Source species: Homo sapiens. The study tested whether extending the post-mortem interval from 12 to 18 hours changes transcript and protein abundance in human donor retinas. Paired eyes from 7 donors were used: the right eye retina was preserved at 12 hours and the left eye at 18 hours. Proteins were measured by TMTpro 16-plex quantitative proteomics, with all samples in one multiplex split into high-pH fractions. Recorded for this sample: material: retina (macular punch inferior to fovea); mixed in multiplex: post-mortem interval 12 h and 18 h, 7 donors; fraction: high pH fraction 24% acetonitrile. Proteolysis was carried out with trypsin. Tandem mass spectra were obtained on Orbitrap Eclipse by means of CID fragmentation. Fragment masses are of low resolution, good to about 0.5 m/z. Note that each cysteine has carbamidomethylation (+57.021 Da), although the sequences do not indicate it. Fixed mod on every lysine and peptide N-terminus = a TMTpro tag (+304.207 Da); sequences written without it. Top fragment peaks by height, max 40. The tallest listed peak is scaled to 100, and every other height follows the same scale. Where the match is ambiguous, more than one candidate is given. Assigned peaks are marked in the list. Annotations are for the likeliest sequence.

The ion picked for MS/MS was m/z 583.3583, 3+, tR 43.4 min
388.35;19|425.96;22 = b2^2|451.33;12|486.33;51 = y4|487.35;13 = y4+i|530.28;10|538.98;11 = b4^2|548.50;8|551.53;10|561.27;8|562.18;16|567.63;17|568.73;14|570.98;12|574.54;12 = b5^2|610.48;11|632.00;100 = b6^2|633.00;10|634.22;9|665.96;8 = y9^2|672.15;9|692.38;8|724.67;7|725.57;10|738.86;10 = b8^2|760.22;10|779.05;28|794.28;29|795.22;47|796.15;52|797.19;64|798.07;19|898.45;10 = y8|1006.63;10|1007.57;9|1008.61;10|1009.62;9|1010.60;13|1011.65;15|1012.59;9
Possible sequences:
1) LKPEADTLPR, probability 95%
Mods: only the fixed ones
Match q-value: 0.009
Species: Homo sapiens
Measured neutral mass: 1747.053 Da